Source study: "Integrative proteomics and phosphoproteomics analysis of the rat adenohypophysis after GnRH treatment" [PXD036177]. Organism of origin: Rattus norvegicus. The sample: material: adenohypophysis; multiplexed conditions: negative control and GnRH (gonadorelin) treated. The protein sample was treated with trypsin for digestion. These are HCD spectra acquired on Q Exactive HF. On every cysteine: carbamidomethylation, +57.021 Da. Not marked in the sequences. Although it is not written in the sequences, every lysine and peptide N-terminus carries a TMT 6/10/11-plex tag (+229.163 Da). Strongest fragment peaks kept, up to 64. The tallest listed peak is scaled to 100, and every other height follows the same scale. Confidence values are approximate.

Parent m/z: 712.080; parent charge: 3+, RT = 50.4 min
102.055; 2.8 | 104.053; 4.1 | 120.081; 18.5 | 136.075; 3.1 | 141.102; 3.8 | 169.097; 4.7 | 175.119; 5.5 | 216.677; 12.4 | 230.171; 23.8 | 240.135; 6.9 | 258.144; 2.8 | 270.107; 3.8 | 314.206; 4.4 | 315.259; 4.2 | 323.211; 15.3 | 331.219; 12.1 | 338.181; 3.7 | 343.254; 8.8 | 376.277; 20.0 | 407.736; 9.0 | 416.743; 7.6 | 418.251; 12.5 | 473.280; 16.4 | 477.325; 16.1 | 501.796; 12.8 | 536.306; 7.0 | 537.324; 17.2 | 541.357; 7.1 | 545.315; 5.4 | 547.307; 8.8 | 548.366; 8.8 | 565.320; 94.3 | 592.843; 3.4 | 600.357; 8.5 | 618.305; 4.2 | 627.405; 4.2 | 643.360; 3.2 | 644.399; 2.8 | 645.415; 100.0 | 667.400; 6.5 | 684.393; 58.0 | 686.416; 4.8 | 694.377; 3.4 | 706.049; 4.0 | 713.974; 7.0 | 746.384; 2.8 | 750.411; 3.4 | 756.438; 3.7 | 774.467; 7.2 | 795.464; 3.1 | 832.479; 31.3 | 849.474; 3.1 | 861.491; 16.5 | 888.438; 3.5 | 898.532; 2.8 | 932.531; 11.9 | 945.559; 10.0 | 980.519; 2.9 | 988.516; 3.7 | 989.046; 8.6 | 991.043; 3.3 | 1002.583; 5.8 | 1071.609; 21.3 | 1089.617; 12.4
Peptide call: TPIGSFLGSLASQ[+0.9840]PATK
How sure: 0.99
Molecular formula: C91[13C]8H162N20[15N]2O29
Calculated mass: 2133.2087 Da
Share of listed intensity explained: 49%
Bonds covered: 12 of 16
From protein: Acetyl-CoA acetyltransferase, mitochondrial (Acat1, P17764)
Taxon: Rattus norvegicus
Stretches of unproven order: P2-I3, G4-F6, S12-Q13
Assignments: {"y1": 376.277, "y2": 477.325, "y3": 548.366, "y4": 645.415, "y4^2+": 323.211, "y6": 861.491, "y7": 932.531, "b1": 331.219, "b3": 541.357, "b6": 832.479, "b7": 945.559, "b8": 1002.583, "b9": 1089.617, "y4-H2O": 627.405, "y4-H2O^2+": 314.206, "y11-NH3^2+": 643.360, "b5-H2O": 667.400, "b9-H2O": 1071.609, "int. PA-CO": 141.102, "int. PA": 169.097, "int. IGS-H2O": 240.135, "int. IGS": 258.144, "imm. F": 120.081, "whole tag": 230.171}